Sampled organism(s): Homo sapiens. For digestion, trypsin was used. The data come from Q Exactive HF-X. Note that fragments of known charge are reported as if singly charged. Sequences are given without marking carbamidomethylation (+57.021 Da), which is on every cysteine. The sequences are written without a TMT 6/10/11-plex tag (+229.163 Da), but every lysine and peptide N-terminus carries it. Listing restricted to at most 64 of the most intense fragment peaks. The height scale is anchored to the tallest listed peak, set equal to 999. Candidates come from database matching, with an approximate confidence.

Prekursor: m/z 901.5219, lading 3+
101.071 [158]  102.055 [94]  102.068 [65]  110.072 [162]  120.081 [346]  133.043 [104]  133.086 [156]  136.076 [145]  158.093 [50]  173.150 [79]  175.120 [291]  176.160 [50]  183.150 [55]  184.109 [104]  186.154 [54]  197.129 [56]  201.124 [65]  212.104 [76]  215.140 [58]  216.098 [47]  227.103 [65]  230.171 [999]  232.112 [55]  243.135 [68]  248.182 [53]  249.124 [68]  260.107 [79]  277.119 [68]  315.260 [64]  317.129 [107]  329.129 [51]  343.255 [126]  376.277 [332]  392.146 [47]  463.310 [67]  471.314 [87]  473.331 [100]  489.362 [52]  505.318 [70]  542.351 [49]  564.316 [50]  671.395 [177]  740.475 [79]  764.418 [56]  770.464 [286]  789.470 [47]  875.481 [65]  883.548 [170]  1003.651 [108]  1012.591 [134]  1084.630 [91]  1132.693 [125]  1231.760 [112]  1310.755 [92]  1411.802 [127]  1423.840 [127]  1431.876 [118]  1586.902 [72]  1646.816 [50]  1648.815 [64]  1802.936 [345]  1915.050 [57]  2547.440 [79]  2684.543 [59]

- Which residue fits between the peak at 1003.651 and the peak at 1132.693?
  The residue mass of glutamate (E) is 129.043, which matches the gap of 129.042.

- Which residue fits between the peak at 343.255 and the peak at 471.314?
  The gap equals 128.059 and corresponds to glutamine (Q), which has a residue mass of 128.059.

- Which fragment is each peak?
  immonium Q 101.071
immonium E 102.055
immonium C(cam) 133.043
y1-NH3+ 158.093
y1+ 175.120
tag ion 230.171
a1+ 315.260
b1+ 343.255
b2+ 471.314
b3+ 542.351
b4+ 671.395
b5+ 770.464
b6+ 883.548
y7+ 1003.651
b7+ 1012.591
y8+ 1132.693
y9+ 1231.760
y11+ 1431.876

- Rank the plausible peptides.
  * LQAEVLECVSLVELTSLKGR [0.99]

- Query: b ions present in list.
  b1, b2, b3, b4, b5, b6 and b7.

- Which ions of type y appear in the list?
  y1, y7, y8, y9 and y11.

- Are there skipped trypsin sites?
  The sequence shows 1: after K18.